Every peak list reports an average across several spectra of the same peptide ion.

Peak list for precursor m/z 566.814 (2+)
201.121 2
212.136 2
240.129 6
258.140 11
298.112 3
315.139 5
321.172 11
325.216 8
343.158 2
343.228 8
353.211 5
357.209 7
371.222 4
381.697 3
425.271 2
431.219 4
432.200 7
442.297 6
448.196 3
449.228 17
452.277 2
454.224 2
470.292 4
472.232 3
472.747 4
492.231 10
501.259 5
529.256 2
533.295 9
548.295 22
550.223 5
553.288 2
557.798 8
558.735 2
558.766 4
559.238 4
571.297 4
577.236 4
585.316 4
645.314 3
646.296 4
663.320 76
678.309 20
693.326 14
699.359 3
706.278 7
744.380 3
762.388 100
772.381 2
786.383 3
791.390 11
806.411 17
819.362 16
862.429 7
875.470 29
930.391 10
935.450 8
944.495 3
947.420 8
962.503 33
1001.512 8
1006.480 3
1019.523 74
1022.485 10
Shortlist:
1) IGSLVDVQSSK - secure
Modified residues: none
Calculated monoisotopic mass: 1131.6136 Da
Share of listed intensity explained: 69%
Bonds covered: 8 of 10
Identified fragments: 762.39 (y7), 663.32 (y6), 1019.52 (y10), 962.50 (y9), 875.47 (y8), 548.30 (y5), 449.23 (y4), 258.14 (b3), 321.17 (y3), 343.23 (a4), 1001.51 (y10-H2O), 557.80 (parent-H2O++), 357.21 (internal GSLV), 432.20 (y4-NH3), 442.30 (a5), 240.13 (b3-H2O), 501.26 (y10-H2O++), 353.21 (b4-H2O), 646.30 (y6-NH3), 371.22 (b4), 585.32 (b6), 431.22 (y4-H2O), 472.75 (y9-H2O++), 470.29 (b5), 645.31 (y6-H2O), 744.38 (y7-H2O), 944.50 (y9-H2O), 381.70 (y7++), 343.16 (internal DVQ), 452.28 (b5-H2O), 201.12 (internal SL)

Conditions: The sample was prepared from Zea mays. Frag. method: CID.